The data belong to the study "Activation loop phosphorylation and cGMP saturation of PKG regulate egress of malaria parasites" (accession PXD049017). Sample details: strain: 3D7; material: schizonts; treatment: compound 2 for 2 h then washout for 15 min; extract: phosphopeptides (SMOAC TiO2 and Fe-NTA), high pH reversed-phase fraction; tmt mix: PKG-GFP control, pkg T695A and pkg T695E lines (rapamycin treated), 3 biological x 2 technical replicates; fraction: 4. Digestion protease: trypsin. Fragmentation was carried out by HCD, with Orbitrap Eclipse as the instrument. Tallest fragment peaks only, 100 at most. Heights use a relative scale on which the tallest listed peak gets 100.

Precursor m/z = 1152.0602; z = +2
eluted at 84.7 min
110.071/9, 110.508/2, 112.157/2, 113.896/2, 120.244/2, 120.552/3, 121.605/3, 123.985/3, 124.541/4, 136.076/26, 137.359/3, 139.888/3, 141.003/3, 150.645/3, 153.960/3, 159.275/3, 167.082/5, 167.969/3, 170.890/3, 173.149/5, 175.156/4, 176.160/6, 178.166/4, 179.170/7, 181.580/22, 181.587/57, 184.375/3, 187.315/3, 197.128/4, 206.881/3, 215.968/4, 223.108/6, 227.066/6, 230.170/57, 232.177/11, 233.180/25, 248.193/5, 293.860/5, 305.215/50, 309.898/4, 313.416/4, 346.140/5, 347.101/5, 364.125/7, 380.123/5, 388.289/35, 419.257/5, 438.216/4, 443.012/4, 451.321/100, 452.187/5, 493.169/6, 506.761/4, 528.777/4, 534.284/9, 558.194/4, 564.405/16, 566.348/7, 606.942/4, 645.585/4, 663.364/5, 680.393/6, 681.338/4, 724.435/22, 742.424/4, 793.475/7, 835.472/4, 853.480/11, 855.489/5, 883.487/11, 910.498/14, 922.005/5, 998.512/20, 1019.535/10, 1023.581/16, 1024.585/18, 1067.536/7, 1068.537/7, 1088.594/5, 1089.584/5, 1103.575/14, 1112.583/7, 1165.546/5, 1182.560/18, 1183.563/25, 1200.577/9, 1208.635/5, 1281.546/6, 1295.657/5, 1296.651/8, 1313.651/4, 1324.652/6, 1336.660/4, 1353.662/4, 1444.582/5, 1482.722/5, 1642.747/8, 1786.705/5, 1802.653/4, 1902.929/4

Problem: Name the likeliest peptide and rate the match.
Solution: [+42.0106]-ASYSK[+304.2071]DS[+79.9663]DLGEC[+57.0215]IK[+304.2071]
Reliability: 0.99

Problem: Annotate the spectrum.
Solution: 451.321 y1, 564.405 y2, 724.435 y3, 853.480 y4, 910.498 y5, 1023.581 y6, 883.487 b5, 998.512 b6, 835.472 y4-H2O, 346.140 b3-H2O, 1067.536 b7-H3PO4, 1182.560 b8-H3PO4, 1295.657 b9-H3PO4, 855.489 a5, 347.101 internal GEC[+57.0215], 136.076 immonium Y, 305.215 whole tag, 1024.585 y6 isotope, 1068.537 b7-H3PO4 isotope, 1183.563 b8-H3PO4 isotope, 1296.651 b9-H3PO4 isotope